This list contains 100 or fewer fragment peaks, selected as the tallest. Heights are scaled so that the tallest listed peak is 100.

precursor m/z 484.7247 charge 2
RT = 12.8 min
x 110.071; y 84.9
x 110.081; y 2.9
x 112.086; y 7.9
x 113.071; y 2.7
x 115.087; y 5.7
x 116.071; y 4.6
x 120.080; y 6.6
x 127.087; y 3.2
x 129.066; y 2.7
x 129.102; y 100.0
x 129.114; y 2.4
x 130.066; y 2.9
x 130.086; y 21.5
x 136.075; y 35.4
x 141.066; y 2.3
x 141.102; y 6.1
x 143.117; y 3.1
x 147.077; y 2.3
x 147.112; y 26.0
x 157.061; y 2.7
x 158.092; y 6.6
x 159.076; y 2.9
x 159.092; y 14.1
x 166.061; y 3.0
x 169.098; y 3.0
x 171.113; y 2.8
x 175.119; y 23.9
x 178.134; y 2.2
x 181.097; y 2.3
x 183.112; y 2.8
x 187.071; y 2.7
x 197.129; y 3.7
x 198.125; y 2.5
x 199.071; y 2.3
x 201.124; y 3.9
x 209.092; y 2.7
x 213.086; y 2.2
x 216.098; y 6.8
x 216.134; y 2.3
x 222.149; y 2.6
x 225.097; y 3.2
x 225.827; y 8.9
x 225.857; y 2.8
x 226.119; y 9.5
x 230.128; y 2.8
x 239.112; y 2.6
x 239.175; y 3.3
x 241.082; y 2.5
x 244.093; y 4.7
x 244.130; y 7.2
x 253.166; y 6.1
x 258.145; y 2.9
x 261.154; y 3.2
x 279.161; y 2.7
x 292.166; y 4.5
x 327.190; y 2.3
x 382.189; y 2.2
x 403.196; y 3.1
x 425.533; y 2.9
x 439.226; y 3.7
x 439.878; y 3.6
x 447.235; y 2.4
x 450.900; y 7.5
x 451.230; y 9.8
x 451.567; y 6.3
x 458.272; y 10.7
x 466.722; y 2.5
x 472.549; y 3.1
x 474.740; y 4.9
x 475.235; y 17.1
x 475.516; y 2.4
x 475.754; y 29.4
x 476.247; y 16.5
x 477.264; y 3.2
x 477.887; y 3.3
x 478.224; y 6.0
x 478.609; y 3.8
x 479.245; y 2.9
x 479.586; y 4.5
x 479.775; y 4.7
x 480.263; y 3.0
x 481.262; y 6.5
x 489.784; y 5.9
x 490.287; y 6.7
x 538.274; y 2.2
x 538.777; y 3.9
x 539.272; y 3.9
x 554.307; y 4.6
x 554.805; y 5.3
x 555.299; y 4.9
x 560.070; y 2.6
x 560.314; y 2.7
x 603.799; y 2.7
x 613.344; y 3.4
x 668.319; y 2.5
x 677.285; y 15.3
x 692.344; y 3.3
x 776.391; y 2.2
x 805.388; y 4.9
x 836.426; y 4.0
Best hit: YKDDWNK, probability 0.70
Ions assigned:
129.102  y1-18
130.086  y1-17
136.075  imm. Y
147.112  y1
159.092  imm. W
244.130  y2-17
261.154  y2
292.166  b2
403.196  y6^2
447.235  y3
677.285  y5
805.388  y6

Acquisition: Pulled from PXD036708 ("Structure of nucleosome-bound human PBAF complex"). The sample derives from Homo sapiens. Sample details: strain: Expi293F; material: purified recombinant PBAF complex bound to acetylated nucleosome; treatment: DSS cross-linking with ADP-BeF3. The protease used was trypsin. Fragmentation: HCD; instrument: Q Exactive.